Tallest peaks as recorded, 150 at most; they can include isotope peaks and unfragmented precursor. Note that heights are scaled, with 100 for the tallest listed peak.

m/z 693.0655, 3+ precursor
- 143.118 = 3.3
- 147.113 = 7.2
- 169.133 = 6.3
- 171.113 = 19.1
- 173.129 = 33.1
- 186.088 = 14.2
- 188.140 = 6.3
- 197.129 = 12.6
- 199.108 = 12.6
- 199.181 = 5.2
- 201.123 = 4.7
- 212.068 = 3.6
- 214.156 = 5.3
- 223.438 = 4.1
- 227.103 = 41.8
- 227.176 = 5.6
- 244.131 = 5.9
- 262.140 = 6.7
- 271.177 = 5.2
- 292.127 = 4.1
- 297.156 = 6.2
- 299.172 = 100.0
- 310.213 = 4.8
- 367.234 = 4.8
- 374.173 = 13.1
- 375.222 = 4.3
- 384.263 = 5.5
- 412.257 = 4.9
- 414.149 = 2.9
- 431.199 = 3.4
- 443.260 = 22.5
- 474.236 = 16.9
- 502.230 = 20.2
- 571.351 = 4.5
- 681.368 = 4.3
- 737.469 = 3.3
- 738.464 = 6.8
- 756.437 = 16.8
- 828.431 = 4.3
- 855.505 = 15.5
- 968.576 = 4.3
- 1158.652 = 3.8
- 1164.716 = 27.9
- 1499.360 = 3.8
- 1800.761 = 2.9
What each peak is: y1 at 147.113 | y4 at 443.260 | y5 at 571.351 | y7 at 756.437 | y8 at 855.505 | y9 at 968.576 | y11 at 1164.716 | b2 at 171.113 | b3 at 299.172 | b4 at 412.257 | a2 at 143.118 | a3 at 271.177 | a4 at 384.263 | internal PV-CO at 169.133 | internal GQ at 186.088 | internal PV at 197.129 | internal PE-CO at 199.108 | internal PE at 227.103 | internal PAQ at 297.156 | internal PVI at 310.213 | internal PEF at 374.173 | internal PEFGA at 502.230
Top hit: LGQLPEFGAPVIVGQKPAQK
ID confidence: 99%
Other candidates: -
Modified residues: none; Calculated monoisotopic mass: 2076.1732 Da; Bond coverage: 10 of 19; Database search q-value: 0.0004; Order taken from the database: L1-G2, P5-A9, P10-V11, G14-Q15, P17-Q19

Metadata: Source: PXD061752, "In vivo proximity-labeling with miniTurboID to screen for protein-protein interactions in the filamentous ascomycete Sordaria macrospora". The sample was prepared from Sordaria macrospora. Sample conditions: material: mycelium, biotin affinity-enriched proteins; medium: Biomalt maize medium. Proteins were subjected to digestion with trypsin. Note that the instrument was Q Exactive HF. Multiply charged fragments may be listed at their singly charged m/z, since the data were charge-deconvoluted.